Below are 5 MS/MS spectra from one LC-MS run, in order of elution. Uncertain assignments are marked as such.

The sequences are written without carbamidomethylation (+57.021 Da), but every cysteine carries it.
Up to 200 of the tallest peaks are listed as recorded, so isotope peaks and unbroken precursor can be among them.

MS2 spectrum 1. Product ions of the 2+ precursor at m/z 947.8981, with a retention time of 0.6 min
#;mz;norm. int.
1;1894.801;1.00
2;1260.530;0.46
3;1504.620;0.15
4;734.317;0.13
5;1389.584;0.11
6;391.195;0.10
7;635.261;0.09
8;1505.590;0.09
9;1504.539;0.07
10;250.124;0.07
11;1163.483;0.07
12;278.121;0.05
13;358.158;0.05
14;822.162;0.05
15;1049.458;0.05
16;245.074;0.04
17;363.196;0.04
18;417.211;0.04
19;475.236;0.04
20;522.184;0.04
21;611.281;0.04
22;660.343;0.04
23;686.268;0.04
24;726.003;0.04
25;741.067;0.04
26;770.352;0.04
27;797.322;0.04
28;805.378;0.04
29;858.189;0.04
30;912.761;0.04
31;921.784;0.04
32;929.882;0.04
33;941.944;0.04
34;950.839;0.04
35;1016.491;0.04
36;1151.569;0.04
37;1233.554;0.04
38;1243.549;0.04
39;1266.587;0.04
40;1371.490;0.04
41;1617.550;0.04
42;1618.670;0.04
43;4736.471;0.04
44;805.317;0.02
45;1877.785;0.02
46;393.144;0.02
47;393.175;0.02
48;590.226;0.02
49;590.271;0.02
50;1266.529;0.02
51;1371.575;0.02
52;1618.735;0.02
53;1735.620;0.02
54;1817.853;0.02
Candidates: {"NYIDEPNDEAVCDANR": "high, 90%"}
Peaks accounted for: a3 at 363.196, b3 at 391.195, y4 at 475.236, b5 at 635.261, y6 at 734.317, y7 at 805.378, y10 at 1163.483, b11 at 1260.530, y12-H2O at 1371.575, y12 at 1389.584, y13 at 1504.620

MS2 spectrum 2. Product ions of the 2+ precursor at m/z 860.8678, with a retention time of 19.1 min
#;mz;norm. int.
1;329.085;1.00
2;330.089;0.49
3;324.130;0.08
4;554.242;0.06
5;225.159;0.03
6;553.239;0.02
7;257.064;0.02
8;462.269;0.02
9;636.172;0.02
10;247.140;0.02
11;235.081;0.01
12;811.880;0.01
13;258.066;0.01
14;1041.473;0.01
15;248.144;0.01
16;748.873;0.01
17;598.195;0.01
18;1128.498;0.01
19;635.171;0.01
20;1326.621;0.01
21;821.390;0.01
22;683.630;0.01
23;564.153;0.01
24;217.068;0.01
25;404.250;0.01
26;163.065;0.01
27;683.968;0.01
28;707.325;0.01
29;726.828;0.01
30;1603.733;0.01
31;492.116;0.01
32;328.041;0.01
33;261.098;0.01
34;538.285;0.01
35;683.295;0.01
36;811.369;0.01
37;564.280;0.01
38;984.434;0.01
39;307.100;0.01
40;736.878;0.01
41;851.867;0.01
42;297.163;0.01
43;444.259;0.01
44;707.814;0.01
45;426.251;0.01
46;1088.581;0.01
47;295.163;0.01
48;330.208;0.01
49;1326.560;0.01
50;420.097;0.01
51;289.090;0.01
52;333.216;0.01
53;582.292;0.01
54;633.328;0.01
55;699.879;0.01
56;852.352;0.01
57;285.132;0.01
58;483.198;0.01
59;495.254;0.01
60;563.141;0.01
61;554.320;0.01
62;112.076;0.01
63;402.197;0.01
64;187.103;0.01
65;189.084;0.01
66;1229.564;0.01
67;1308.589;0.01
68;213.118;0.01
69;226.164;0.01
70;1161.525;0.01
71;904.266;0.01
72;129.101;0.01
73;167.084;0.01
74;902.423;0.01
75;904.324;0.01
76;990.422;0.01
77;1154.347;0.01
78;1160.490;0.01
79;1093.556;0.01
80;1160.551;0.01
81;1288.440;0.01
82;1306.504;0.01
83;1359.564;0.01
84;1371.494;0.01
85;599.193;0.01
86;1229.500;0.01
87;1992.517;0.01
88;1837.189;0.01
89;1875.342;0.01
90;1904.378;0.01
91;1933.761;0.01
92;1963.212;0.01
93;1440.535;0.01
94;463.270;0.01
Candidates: {"GLGS(+79.97)PTSGYGMNDASVK": "low, 40%", "GLGSPTS(+79.97)GYGMNDASVK": "very low, 10%"}
The fragments leave the site open.
Peaks accounted for, taking the likeliest candidate: y1-H2O at 129.101, y3 at 333.216, y8-H2O²⁺ at 402.197, y4 at 404.250, b6-H3PO4 at 495.254, b7-H3PO4 at 582.292, y6 at 633.328, y15-H3PO4²⁺ at 726.828, precursor-H3PO4²⁺ at 811.880, y8 at 821.390, precursor-H2O²⁺ at 851.867, precursor-NH3²⁺ at 852.352, y9 at 984.434, b11-H3PO4 at 990.422, y10 at 1041.473, y11 at 1128.498, y12 at 1229.564, y13-H2O at 1308.589, y13 at 1326.621, b14-NH3 at 1371.494

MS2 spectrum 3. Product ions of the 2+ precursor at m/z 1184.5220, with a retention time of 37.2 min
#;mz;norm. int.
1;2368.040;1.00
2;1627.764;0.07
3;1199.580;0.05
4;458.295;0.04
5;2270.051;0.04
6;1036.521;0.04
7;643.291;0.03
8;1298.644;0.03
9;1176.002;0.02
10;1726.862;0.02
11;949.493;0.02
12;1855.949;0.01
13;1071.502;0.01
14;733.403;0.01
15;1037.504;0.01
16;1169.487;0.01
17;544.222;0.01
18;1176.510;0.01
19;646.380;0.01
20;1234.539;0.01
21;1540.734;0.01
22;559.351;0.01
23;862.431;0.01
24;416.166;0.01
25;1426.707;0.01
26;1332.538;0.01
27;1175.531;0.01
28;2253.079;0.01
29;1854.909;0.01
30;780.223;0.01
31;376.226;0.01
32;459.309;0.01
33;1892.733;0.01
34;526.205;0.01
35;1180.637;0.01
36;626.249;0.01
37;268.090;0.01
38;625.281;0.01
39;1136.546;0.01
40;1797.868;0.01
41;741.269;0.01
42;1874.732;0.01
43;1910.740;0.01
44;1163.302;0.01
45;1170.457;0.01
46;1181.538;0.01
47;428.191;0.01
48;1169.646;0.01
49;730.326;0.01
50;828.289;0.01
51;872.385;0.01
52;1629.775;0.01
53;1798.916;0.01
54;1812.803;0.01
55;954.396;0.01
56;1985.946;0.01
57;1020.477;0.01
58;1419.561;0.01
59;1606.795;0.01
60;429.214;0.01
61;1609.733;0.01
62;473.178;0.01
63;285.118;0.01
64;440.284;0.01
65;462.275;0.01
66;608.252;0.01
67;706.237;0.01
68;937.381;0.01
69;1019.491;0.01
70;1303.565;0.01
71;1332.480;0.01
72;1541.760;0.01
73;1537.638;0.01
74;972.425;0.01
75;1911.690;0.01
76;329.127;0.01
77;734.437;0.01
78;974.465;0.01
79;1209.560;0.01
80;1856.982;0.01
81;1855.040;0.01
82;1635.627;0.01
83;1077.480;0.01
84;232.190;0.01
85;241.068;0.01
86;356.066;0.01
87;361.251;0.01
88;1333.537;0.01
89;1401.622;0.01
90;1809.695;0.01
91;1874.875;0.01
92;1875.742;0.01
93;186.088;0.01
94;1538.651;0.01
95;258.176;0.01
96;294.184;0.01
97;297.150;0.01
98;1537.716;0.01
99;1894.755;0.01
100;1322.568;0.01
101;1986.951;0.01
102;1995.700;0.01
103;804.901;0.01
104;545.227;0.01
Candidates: {"S(+79.97)QSMGAVSNQVYSSESSTPTLK": "moderate, 65%", "SQS(+79.97)MGAVSNQVYSSESSTPTLK": "very low, 35%"}
The fragments leave the site open.
Peaks accounted for, taking the likeliest candidate: b3-H3PO4 at 285.118, y3 at 361.251, b4-H3PO4 at 416.166, int. VSNQ at 429.214, y4-H2O at 440.284, y4 at 458.295, b5-H3PO4 at 473.178, b6-H3PO4 at 544.222, b6-H3PO4 isotope at 545.227, y5 at 559.351, b7-H3PO4 at 643.291, y6 at 646.380, b8-H3PO4 at 730.326, y7 at 733.403, b7 at 741.269, b8 at 828.289, y9 at 949.493, b10-H3PO4 at 972.425, y10-NH3 at 1019.491, y10 at 1036.521, b11-H3PO4 at 1071.502, b11 at 1169.487, precursor-H2O²⁺ at 1175.531, precursor-NH3²⁺ at 1176.002, precursor-NH3²⁺ isotope at 1176.510, y11 at 1199.580, b12-H3PO4 at 1234.539, y12 at 1298.644, b12 at 1332.538, b12 isotope at 1333.537, b13 at 1419.561, y13 at 1426.707, b15-H3PO4 at 1537.638, b15-H3PO4 isotope at 1538.651, y14 at 1540.734, y15 at 1627.764, b15 at 1635.627, y16 at 1726.862, y17 at 1797.868, b17 at 1809.695, b18-H3PO4 at 1812.803, y18 at 1854.909, b18-H2O at 1892.733, b18 at 1910.740, y19 at 1985.946, y19 isotope at 1986.951, precursor at 2368.040

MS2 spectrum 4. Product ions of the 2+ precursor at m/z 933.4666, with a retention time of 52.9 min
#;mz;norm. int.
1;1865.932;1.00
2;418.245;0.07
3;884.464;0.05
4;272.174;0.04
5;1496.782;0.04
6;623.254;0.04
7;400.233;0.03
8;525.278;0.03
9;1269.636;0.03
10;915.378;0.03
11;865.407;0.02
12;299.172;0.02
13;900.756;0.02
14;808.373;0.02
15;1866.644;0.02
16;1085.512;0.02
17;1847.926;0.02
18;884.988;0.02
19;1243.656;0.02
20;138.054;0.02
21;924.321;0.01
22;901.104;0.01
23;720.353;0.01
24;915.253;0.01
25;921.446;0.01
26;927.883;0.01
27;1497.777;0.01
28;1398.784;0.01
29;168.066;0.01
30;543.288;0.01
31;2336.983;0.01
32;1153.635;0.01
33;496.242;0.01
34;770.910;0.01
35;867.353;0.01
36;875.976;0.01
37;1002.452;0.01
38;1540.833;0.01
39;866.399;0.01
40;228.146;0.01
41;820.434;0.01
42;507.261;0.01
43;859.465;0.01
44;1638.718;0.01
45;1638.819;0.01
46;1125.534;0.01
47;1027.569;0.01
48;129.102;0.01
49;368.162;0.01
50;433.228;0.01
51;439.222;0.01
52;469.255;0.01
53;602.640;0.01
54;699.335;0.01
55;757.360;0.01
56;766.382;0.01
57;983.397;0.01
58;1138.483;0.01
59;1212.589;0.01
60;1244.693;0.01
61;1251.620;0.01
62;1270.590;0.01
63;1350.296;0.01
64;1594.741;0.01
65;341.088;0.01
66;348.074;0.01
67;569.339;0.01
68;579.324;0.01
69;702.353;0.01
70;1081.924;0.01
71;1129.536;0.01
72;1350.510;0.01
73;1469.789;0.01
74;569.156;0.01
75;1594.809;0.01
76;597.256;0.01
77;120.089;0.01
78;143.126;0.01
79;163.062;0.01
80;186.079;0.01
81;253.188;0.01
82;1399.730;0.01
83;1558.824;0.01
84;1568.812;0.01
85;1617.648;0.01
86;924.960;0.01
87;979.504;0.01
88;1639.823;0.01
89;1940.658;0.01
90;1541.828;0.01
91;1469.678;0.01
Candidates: {"VQAAGGLGSFLGGKPSS(+79.97)PR": "moderate, 80%", "VQAAGGLGSFLGGKPS(+79.97)SPR": "very low, 10%"}
The fragments leave the site open.
Peaks accounted for, taking the likeliest candidate: y2 at 272.174, b3 at 299.172, y5-H3PO4 at 525.278, b7-H2O at 579.324, y5 at 623.254, y14²⁺ at 720.353, y17-H3PO4²⁺ at 770.910, y7 at 808.373, y8 at 865.407, precursor-H3PO4²⁺ at 884.464, precursor-NH3²⁺ at 924.960, y10-H3PO4 at 1027.569, y10 at 1125.534, y11 at 1212.589, b14 at 1243.656, y16-H3PO4 at 1469.789, b17-H3PO4 at 1496.782, b17-H3PO4 isotope at 1497.777, y17-H3PO4 at 1540.833, y17-H3PO4 isotope at 1541.828, b17 at 1594.741, y17 at 1638.819, y17 isotope at 1639.823, precursor at 1865.932

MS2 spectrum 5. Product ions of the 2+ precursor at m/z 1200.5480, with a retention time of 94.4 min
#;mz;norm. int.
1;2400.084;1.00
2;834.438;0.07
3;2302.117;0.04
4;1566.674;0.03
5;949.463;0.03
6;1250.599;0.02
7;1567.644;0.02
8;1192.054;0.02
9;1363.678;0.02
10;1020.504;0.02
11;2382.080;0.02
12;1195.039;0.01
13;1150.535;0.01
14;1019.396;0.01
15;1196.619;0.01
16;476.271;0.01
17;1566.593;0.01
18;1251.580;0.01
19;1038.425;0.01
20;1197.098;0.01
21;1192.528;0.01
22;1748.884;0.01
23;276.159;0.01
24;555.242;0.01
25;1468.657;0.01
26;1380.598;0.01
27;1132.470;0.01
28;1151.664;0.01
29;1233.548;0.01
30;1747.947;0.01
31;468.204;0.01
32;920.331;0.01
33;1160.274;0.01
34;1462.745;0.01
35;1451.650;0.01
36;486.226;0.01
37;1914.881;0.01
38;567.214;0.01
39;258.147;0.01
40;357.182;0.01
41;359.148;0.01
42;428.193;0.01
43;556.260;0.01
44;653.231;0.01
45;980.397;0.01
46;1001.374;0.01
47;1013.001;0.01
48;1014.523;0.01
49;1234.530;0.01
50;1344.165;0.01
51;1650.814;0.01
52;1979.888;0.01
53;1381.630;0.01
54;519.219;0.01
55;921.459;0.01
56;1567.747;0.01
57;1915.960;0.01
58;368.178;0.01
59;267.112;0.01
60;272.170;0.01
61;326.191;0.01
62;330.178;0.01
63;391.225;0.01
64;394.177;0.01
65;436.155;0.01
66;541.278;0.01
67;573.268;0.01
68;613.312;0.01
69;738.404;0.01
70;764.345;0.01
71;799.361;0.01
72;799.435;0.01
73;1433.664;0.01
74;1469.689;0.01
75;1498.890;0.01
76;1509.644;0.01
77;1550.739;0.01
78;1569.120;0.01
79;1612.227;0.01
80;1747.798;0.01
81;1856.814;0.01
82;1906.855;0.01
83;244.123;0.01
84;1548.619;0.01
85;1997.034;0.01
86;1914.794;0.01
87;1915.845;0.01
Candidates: {"TPGTES(+79.97)PTSVITEADPNFSIEK": "low, 45%", "T(+79.97)PGTESPTSVITEADPNFSIEK": "very low, 20%", "TPGTESPTS(+79.97)VITEADPNFSIEK": "very low, 10%", "TPGTESPT(+79.97)SVITEADPNFSIEK": "very low, 5%"}
The fragments leave the site open.
Peaks accounted for, taking the likeliest candidate: y2-H2O at 258.147, y2 at 276.159, b4 at 357.182, b5-H2O at 468.204, y4 at 476.271, b5 at 486.226, b6-H3PO4 at 555.242, b6 at 653.231, y7 at 834.438, b9-H2O at 920.331, y8 at 949.463, b10-H2O at 1019.396, y9 at 1020.504, precursor-NH3²⁺ at 1192.054, b12-H2O at 1233.548, y11 at 1250.599, y12 at 1363.678, b13 at 1380.598, b14 at 1451.650, y13 at 1462.745, b15 at 1566.674, y15 at 1650.814, y17 at 1914.881, precursor at 2400.084

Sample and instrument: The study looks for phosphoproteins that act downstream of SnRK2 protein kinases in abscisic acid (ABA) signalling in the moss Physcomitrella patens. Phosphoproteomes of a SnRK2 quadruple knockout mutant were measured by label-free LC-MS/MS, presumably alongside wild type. The sample: organism: Physcomitrella patens. Digestion of the proteins employed trypsin. Run on TripleTOF 5600.